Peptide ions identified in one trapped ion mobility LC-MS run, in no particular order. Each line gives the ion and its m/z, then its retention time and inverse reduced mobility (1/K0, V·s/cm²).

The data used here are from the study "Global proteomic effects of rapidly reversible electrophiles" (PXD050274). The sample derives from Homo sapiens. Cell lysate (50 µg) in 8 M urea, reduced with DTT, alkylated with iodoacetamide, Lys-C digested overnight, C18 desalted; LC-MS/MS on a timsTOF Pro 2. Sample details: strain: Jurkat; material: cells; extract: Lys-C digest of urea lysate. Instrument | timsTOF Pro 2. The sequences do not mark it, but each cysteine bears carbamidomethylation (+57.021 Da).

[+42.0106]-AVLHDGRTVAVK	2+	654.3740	25.0	0.987
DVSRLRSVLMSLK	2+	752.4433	36.4	1.085
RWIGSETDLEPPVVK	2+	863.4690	31.8	1.108
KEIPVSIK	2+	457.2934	20.9	0.814
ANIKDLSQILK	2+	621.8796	33.2	0.975
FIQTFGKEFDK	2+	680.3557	28.7	0.989
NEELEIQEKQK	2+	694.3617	18.7	0.969
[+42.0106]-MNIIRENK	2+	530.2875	28.9	0.862
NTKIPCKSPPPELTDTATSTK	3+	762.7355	21.7	0.935
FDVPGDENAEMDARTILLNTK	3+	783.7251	39.1	1.027
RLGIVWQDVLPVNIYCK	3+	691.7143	44.6	0.858
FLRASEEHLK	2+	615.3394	17.9	0.940
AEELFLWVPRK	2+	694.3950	38.2	0.997
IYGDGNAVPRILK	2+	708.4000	28.7	1.025
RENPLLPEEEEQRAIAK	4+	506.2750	25.1	0.829
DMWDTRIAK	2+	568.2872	27.3	0.903
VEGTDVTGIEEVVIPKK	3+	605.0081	33.8	0.884
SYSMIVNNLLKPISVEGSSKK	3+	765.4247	38.6	1.035
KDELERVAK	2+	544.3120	14.6	0.849
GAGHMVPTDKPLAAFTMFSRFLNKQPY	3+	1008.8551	44.7	1.204
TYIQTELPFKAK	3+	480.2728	30.4	0.780
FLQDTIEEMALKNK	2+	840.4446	35.9	1.139
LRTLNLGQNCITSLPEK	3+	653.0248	31.5	0.860
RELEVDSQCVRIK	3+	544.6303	22.6	0.840
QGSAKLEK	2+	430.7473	17.5	0.779
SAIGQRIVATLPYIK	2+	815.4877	36.3	1.135
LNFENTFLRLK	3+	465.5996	38.0	0.759
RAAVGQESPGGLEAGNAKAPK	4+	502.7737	18.3	0.847
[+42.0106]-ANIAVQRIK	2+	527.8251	26.7	0.897
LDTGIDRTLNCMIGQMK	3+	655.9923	39.6	0.837
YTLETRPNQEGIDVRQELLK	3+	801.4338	30.7	1.033
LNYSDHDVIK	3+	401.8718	21.9	0.716
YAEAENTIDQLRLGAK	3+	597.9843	30.4	0.859